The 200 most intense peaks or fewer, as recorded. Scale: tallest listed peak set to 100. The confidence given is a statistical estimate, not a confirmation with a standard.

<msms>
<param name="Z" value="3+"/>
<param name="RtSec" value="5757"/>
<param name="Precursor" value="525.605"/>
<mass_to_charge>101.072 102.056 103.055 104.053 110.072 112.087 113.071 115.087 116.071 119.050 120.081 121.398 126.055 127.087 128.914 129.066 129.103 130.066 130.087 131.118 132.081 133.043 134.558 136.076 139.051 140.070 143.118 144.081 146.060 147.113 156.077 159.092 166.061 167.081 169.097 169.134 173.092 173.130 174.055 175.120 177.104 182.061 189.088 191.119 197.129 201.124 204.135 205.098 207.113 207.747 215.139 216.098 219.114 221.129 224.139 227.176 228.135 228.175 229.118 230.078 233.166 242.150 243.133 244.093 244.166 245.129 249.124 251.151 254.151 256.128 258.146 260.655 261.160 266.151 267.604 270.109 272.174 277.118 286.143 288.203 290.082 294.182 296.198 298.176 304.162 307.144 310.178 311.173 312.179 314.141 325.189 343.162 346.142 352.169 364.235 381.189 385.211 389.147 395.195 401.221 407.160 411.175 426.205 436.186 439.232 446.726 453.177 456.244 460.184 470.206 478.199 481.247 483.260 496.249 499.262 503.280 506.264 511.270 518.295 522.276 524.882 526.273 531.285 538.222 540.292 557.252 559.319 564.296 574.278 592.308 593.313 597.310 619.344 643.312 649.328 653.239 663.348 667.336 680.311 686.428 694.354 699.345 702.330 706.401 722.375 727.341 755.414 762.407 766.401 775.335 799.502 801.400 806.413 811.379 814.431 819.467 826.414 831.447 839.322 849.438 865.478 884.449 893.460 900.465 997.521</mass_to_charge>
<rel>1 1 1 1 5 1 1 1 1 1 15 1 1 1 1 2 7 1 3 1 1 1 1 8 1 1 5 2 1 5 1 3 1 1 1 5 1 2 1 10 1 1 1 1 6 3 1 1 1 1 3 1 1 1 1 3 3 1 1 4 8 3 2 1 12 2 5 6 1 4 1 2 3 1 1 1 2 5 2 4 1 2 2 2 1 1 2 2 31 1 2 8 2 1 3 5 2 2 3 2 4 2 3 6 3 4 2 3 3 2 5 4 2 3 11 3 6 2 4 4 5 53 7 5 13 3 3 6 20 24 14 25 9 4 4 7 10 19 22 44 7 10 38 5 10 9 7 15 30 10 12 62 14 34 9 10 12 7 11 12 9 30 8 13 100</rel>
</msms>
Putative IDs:
- IFESTPVVQFDHR (prob. 0.99)
Mods: none | Chemical formula: C72H107N19O21 | Neutral mass: 1573.793 Da | Stretches of unproven order: I1-F2, E3-T5, F10-D11
Matched peaks: 997.521 (y8); 801.400 (y6); 702.330 (y5); 312.179 (y2); 574.278 (y4); 120.081 (immonium F); 900.465 (y7); 499.262 (y8^2); 175.120 (y1); 233.166 (a2); 343.162 (y5-17^2); 110.072 (immonium H); 261.160 (b2); 557.252 (y4-17); 298.176 (int TPV); 296.198 (int PVV); 385.211 (int STPV); 102.056 (immonium E); 205.098 (y3-18^2); 101.072 (immonium Q); 112.087 (immonium R-17)

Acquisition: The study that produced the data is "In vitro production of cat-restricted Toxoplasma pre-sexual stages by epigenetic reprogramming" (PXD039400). Species in the dataset: Homo sapiens and Toxoplasma gondii RH. Sample conditions: strain: RH AP2XII-1 mAID / AP2XI-2 mAID; material: infected human foreskin fibroblast cells; genotype: AP2XII-1 and AP2XI-2 conditional double knockdown (auxin-inducible degron); treatment: indole-3-acetic acid (AP2 depletion); time: 48 h; medium: DMEM with 10% fetal bovine serum. Protein cleavage by trypsin. Instrument: Q Exactive HF.